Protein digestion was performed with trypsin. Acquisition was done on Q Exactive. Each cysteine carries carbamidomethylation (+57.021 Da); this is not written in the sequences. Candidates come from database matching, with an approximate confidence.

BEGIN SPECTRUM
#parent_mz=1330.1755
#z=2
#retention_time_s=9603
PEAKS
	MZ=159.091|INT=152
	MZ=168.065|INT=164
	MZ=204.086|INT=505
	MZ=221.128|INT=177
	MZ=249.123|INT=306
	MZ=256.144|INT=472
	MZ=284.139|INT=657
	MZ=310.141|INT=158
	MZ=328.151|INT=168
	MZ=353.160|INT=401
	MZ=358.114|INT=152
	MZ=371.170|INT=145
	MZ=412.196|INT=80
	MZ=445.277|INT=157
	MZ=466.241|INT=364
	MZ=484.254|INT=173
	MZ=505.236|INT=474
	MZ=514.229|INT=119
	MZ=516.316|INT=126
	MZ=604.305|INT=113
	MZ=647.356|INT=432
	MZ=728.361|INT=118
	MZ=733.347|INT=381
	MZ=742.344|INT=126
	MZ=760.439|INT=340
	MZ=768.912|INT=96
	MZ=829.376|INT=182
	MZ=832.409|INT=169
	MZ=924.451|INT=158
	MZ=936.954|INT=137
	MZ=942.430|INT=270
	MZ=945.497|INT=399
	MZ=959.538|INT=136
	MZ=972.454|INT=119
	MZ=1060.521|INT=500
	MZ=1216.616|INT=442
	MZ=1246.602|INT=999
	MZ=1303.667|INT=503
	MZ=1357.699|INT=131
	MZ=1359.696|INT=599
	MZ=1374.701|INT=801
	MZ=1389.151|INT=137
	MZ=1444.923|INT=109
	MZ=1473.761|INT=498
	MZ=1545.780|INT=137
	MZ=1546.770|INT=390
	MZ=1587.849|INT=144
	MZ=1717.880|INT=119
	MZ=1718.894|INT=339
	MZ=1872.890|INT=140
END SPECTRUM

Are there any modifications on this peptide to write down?
Nope.

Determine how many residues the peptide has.
Length: 24 residues.

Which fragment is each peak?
{"445.28": "y4", "516.32": "y5 +A", "647.36": "y6 +M", "760.44": "y7 +L", "959.54": "y9 +AQ", "1216.62": "y11 +EQ", "1303.67": "y12 +S", "1374.70": "y13 +A", "1473.76": "y14 +V", "1717.88": "y16 +ML", "742.34": "b6", "829.38": "b7 +S", "1357.70": "y13-NH3", "924.45": "b8-H2O", "353.16": "internal PWS-H2O", "371.17": "internal PWS", "484.25": "internal PWSI", "159.09": "imm. W"}

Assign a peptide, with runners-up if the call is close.
TLEDPWSIMLVASEQAQLMANLAK
Reliability: 0.99

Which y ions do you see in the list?
y4, y5, y6, y7, y9, y11, y12, y13, y14 and y16.

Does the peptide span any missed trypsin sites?
Zero missed sites.

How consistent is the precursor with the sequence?
From the calculated m/z, 1330.1771, an error of -1.2 ppm follows.